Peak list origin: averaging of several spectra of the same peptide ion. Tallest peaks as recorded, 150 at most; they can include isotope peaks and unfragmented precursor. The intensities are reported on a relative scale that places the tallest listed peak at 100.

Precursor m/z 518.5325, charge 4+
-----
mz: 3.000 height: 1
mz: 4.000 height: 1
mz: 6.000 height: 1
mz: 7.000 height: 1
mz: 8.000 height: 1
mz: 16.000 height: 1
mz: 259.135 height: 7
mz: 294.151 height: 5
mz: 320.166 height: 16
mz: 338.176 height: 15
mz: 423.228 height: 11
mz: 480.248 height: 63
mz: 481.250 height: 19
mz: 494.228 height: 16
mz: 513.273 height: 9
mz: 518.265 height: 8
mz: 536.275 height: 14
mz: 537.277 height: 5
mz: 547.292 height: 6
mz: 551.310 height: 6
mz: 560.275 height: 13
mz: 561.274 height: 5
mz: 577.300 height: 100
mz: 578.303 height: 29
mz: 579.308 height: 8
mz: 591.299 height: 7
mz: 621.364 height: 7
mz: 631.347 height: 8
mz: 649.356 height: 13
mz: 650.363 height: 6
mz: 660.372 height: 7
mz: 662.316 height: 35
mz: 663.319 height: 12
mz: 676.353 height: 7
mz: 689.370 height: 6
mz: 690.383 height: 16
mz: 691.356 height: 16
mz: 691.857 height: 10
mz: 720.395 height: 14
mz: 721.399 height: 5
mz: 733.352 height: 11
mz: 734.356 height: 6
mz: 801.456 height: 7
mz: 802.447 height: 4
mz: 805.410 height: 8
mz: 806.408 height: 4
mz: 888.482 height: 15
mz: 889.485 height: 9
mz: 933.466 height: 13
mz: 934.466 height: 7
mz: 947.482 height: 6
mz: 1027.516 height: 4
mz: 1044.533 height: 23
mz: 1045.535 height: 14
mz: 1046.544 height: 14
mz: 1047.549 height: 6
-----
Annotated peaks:
- 259.14: y2-17
- 320.17: b3-18
- 338.18: b3
- 423.23: y3
- 480.25: y4
- 481.25: y4 iso1
- 494.23: internal HLQD
- 513.27: b10^2
- 536.28: b5
- 537.28: b5 iso1
- 547.29: internal PAHLQ
- 551.31: internal PTLAPA
- 560.28: y5-17
- 561.27: y5-17 iso1
- 577.30: y5
- 578.30: y5 iso1
- 579.31: y5 iso2
- 621.36: a6
- 631.35: b6-18
- 649.36: b6
- 650.36: b6 iso1
- 662.32: internal PAHLQD
- 663.32: internal PAHLQD iso1
- 676.35: y12^2
- 690.38: y6
- 691.36: b13^2
- 691.86: b13^2 iso1
- 720.40: b7
- 721.40: b7 iso1
- 805.41: y7
- 806.41: y7 iso1
- 888.48: b9
- 889.49: b9 iso1
- 933.47: y8
- 934.47: y8 iso1
Leading candidate: VTHPTLAPAHLQDLPGFTR, probability 0.99
PTMs: none; Molecular formula: C94H147N27O26; Calculated mass: 2070.1011 Da; Bond coverage: 12 of 18

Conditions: The biological material was derived from Zea mays. MS2 fragmentation method: CID.